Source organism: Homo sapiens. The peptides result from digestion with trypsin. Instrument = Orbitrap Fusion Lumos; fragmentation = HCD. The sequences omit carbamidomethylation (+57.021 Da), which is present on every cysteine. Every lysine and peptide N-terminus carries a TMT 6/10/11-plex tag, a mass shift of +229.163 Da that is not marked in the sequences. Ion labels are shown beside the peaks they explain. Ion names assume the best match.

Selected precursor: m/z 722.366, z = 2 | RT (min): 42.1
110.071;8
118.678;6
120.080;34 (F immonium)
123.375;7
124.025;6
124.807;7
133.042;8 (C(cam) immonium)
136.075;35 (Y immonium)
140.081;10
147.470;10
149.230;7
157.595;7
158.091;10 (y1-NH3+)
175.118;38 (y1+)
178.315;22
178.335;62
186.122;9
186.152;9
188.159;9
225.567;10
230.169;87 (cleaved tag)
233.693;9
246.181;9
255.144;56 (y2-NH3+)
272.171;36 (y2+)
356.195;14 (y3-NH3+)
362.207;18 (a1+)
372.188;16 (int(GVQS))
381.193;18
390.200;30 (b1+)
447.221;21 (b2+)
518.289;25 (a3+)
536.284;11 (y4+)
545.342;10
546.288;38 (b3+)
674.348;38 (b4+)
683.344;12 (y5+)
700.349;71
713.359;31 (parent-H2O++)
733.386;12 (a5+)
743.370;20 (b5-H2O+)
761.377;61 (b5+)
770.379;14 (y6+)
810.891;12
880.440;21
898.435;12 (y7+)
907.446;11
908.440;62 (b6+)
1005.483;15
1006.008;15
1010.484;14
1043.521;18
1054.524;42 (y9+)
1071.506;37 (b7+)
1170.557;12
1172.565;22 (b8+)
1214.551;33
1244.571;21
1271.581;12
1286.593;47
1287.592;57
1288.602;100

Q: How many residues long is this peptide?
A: 10 residues.

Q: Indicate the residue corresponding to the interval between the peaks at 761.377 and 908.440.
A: Spacing 147.063 -> phenylalanine (F), residue mass 147.068.

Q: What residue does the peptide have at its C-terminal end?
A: Arginine (R)

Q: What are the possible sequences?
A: CGVQSFYTPR (prob. 99%)

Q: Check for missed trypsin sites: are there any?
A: Count: 0.